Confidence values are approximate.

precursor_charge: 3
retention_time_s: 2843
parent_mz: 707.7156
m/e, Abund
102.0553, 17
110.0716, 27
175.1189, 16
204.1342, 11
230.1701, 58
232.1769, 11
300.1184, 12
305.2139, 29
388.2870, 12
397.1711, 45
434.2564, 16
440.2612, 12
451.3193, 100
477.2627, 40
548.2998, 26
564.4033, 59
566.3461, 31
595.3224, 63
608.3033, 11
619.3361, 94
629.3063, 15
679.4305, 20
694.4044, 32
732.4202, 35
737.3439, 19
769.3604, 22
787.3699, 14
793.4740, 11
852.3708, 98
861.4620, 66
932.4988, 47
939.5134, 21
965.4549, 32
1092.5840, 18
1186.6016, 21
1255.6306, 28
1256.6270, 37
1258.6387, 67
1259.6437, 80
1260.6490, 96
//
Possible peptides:
1. (+304.21)-ENAIEAPPSDVQDK(+304.21): 99%
PTMs: a TMTpro tag on the N-terminus and a TMTpro tag on K14
Elemental formula: C79[13C]14H151N19[15N]4O32
Calculated mass: 2120.1247 Da
Precursor mass error: +0.1 ppm
Observed mass: 2120.125 Da
Peak labels: 451.3193 y1; 619.3361 b3; 861.4620 b5; 595.3224 y8++; 932.4988 b6; 397.1711 PPSD internal; 732.4202 b4; 694.4044 y3; 566.3461 y2; 305.2139 tag ion; 548.2998 b2; 1092.5840 y7; 102.0553 immonium E; 434.2564 b1; 300.1184 PSD internal; 793.4740 y4
Another precursor seems to contribute: (+304.21)-GDMEDIK(+304.21), 2+, precursor 708.39. Ions: 477.2627 b2; 564.4033 y2; 608.3033 b3; 679.4305 y3; 737.3439 b4; 852.3708 b5; 939.5134 y5; 965.4549 b6

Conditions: The sample originates from Arabidopsis thaliana. Experimental condition: material: seedlings; medium: MS solid medium. Enzyme: trypsin. How were the spectra acquired? On Q Exactive HF, using HCD.